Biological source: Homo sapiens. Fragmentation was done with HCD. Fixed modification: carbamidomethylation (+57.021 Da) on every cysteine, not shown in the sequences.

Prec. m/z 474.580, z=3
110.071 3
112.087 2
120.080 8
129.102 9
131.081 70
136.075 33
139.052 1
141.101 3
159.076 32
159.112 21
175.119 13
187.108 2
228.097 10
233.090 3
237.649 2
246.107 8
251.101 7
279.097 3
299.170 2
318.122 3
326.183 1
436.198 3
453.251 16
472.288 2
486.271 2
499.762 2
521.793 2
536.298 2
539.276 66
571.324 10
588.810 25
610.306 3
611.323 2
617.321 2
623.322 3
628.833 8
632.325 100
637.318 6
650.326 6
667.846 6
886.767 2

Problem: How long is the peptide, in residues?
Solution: A total of 13 residues.

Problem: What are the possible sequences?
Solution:
- SASVGDRVTITCR 90%

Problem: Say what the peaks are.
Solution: [(175.12, "y1"), (436.20, "y3"), (650.33, "y5"), (453.25, "y7^2+"), (539.28, "y9^2+"), (588.81, "y10^2+"), (632.33, "y11^2+"), (667.85, "y12^2+"), (159.08, "b2"), (246.11, "b3"), (318.12, "y2-NH3"), (623.32, "y11-H2O^2+"), (228.10, "b3-H2O"), (131.08, "a2"), (159.11, "SV-CO internal"), (187.11, "SV internal"), (112.09, "immonium R-NH3")]

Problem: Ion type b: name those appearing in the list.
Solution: b2 and b3.